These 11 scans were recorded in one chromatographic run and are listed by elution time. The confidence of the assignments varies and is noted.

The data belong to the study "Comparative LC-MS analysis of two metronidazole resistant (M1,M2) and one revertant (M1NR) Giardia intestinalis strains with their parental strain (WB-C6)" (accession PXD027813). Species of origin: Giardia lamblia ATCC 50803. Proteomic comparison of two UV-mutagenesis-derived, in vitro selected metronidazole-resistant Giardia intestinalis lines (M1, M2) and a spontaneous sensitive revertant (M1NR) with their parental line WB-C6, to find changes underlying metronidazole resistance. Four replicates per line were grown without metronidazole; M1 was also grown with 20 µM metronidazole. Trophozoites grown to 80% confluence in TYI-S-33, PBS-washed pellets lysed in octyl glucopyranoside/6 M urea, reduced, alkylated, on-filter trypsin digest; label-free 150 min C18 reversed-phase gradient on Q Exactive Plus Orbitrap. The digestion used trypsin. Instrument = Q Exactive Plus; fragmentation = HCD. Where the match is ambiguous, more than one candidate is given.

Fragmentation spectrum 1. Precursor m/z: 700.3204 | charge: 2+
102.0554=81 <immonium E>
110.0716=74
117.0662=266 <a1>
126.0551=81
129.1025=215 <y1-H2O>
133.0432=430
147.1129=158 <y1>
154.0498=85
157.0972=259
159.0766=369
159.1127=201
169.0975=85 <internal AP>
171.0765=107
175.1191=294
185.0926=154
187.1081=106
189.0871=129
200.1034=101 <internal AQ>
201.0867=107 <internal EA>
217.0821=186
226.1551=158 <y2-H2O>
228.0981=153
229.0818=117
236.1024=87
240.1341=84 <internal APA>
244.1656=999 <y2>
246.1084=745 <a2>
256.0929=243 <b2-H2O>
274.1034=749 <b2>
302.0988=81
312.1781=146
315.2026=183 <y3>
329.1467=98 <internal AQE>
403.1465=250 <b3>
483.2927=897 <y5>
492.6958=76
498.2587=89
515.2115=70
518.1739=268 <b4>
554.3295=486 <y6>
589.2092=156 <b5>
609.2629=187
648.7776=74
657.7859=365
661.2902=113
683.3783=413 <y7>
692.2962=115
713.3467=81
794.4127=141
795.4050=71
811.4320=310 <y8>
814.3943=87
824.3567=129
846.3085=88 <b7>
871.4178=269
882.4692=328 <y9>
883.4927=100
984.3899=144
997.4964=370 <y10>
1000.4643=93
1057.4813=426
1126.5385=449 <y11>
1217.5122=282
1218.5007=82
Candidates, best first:
#1 [+57.0215]-SEEDAQEAPAAPK	0.45
#2 SE[+57.0215]EDAQEAPAAPK	0.25

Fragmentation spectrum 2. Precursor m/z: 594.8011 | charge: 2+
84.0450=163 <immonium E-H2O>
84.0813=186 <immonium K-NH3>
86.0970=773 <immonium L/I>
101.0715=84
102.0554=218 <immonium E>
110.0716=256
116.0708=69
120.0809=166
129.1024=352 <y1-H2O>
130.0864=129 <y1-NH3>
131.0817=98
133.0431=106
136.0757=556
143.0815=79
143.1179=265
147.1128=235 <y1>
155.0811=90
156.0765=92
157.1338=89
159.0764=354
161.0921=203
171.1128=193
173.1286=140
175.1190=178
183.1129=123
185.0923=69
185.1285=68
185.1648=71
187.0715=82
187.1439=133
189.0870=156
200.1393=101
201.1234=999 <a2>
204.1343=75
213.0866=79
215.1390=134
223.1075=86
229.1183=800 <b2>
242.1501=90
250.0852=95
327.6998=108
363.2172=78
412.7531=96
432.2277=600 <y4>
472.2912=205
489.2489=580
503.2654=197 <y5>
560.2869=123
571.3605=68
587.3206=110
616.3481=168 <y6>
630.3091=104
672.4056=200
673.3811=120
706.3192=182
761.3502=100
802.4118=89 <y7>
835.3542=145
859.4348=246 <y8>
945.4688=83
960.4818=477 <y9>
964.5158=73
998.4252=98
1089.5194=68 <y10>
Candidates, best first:
#1 VETGE[+57.0215]LAPGMK	0.70

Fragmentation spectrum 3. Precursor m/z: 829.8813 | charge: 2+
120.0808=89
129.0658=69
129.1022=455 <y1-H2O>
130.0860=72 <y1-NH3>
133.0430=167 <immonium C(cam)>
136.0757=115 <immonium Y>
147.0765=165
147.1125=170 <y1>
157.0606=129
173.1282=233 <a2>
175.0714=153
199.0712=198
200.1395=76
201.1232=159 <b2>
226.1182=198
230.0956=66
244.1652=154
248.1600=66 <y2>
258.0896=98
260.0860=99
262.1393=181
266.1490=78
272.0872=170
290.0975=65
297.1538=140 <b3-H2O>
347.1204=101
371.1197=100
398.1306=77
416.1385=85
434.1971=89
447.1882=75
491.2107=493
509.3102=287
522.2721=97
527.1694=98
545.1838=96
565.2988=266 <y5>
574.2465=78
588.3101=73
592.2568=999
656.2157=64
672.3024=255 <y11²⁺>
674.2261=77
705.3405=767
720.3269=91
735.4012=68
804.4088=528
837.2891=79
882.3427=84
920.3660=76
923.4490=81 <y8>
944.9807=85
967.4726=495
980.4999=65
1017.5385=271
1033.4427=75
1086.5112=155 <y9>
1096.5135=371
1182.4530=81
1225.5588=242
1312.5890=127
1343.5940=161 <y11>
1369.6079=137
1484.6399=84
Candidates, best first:
#1 SLNPC[+57.0215]YTEQPGYTK selected as M+1	0.99

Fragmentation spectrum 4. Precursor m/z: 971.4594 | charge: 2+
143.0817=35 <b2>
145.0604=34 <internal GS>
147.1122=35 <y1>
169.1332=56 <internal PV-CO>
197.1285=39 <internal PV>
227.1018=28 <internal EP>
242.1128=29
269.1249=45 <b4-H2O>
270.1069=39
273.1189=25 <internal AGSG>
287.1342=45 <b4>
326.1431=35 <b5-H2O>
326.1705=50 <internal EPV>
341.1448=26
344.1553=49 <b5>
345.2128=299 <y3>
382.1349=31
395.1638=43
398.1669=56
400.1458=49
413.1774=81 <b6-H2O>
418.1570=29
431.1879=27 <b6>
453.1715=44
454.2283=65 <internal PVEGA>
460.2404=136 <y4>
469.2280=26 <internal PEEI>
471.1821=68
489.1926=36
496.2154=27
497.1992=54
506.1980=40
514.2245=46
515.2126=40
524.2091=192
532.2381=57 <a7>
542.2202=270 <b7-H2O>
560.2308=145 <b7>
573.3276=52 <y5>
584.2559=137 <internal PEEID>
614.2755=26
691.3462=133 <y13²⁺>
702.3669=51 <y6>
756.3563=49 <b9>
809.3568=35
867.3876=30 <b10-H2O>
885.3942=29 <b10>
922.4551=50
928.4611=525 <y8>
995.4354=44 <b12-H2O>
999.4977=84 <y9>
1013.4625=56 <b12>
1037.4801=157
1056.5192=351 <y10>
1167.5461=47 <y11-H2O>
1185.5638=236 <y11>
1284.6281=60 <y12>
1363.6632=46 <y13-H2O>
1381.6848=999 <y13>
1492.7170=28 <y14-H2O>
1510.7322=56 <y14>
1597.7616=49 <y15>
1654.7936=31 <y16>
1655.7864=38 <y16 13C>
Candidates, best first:
#1 AAGSGSEPVEGAPEEIDPTK selected as M+1	0.99

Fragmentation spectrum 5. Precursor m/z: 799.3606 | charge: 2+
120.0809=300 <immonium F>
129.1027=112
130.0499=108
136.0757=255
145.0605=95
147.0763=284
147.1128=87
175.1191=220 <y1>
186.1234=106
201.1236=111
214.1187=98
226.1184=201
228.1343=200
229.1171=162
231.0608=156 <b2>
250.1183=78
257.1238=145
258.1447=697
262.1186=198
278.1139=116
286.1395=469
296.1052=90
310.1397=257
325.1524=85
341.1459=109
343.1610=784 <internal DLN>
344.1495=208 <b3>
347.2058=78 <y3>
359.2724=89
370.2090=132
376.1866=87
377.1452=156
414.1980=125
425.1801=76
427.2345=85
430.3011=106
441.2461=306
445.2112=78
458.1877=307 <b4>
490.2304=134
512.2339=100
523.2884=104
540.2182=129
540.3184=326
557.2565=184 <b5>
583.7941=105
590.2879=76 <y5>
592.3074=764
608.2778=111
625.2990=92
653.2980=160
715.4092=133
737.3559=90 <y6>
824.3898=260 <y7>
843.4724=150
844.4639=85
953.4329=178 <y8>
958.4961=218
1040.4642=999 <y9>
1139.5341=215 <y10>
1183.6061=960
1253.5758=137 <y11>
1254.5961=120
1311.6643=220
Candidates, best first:
#1 DDLNVSESFNETAR selected as M+1	0.99

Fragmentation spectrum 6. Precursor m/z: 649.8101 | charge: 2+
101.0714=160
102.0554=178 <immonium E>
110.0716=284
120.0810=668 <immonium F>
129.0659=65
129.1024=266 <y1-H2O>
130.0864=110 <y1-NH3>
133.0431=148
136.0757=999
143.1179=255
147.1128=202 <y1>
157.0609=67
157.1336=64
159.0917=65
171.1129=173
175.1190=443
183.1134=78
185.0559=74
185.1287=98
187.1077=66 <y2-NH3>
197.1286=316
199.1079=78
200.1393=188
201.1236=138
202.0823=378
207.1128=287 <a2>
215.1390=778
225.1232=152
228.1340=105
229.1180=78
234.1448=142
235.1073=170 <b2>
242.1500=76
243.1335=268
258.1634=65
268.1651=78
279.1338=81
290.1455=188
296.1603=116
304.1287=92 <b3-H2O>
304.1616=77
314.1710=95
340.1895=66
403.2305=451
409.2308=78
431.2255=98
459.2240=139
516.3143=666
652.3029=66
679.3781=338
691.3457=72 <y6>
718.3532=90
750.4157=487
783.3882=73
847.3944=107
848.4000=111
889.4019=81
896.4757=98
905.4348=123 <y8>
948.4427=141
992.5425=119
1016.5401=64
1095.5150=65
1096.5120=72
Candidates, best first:
#1 FSSADVEMNLGK selected as M+1	0.75

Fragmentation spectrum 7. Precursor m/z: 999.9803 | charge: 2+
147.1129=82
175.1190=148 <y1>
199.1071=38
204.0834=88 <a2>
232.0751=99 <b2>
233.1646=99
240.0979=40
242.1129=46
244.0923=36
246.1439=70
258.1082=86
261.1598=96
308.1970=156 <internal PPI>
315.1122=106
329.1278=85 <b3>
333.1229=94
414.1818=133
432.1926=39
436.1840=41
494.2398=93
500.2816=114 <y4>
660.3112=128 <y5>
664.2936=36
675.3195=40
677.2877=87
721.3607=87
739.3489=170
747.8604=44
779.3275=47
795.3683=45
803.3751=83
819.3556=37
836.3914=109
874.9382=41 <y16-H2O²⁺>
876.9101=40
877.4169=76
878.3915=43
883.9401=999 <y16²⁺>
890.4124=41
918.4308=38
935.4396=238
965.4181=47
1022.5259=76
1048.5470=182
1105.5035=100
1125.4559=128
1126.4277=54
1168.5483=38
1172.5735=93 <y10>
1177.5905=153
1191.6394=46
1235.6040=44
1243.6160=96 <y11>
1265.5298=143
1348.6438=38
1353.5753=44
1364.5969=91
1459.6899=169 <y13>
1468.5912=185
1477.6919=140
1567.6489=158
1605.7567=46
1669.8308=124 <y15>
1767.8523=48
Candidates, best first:
#1 C[+57.0215]APPISEAANDLVC[+57.0215]PIDR selected as M+1	0.90

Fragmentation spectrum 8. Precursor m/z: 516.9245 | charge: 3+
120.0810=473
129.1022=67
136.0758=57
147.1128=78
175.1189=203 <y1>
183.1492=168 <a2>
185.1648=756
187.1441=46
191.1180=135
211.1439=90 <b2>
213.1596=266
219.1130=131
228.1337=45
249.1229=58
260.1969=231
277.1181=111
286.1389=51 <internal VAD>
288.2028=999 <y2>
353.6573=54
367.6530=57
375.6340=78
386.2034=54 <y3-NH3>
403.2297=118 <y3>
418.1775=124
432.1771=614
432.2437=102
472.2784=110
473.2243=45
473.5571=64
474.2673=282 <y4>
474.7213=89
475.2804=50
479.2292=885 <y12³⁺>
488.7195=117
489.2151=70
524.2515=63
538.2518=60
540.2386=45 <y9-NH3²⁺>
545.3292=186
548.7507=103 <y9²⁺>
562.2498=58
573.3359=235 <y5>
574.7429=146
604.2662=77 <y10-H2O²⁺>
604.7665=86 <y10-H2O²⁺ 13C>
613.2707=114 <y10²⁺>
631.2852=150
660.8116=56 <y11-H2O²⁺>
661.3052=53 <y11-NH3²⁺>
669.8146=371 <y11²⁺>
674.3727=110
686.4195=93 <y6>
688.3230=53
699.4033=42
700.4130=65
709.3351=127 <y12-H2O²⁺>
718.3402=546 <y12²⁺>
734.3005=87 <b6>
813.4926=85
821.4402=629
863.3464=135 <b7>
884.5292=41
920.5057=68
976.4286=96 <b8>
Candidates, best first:
#1 LPLENEELVADLR + a calcium ion in place of two protons (+37.947 Da) (site open)	0.90

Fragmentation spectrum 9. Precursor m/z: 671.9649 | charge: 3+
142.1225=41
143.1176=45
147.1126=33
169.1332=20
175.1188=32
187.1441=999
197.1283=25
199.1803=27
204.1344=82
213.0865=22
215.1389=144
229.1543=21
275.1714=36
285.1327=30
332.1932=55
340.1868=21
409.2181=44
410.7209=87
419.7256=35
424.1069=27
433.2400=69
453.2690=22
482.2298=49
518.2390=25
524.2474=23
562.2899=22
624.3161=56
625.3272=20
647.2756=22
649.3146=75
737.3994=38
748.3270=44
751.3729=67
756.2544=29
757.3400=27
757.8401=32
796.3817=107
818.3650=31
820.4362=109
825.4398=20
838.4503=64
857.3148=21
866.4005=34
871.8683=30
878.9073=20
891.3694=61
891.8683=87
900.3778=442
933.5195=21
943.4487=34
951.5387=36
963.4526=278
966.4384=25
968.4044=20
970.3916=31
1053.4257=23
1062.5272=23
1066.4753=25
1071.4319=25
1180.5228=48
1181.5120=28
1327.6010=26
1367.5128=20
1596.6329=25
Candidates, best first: no confident match

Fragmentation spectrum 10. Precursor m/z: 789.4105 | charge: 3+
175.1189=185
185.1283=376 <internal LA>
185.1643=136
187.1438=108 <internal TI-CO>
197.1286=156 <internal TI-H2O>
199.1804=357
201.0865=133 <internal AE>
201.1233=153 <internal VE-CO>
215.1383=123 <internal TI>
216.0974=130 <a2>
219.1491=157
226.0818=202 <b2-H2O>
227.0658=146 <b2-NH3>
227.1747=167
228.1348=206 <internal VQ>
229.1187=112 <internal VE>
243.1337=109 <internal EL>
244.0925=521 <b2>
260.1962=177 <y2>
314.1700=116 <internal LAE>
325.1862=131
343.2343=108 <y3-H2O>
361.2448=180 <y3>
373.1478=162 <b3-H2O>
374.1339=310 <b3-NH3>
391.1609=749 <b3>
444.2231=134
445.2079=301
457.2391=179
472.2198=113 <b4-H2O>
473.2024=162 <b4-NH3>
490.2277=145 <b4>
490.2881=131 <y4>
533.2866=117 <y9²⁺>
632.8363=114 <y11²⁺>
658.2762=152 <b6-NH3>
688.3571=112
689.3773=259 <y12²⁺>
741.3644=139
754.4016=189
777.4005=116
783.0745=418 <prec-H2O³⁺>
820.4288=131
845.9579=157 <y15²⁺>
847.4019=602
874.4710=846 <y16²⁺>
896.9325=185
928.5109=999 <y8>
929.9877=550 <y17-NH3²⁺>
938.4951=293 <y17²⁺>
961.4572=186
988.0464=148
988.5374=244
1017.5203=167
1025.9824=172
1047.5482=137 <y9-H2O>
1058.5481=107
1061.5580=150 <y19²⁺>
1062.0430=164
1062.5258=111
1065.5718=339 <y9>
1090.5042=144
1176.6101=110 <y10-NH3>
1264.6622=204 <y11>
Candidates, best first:
#1 QDFVQGLAELAQHPQNVETIK selected as M+1	0.99

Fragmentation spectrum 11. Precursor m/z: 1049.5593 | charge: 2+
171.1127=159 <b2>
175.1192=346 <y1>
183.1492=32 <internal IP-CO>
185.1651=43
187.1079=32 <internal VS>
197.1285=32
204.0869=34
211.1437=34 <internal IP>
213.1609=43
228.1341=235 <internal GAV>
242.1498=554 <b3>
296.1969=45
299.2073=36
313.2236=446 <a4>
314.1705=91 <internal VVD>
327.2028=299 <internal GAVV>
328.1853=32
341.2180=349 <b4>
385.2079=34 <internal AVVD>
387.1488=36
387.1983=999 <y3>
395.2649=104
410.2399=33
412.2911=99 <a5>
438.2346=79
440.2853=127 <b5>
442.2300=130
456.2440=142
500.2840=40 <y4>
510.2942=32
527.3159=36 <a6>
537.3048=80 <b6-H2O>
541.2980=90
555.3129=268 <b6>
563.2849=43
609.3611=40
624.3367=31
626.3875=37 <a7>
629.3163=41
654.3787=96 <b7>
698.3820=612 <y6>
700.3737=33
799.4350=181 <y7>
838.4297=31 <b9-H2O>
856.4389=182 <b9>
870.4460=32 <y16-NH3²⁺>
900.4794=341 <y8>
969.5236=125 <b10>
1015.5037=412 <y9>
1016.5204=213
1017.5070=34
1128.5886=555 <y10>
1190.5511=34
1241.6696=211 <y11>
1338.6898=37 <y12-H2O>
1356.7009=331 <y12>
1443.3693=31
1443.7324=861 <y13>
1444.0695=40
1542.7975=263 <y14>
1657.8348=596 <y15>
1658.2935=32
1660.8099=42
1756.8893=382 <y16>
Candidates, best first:
#1 IGAVVDVSDIIDTTPTIPDR selected as M+1	0.99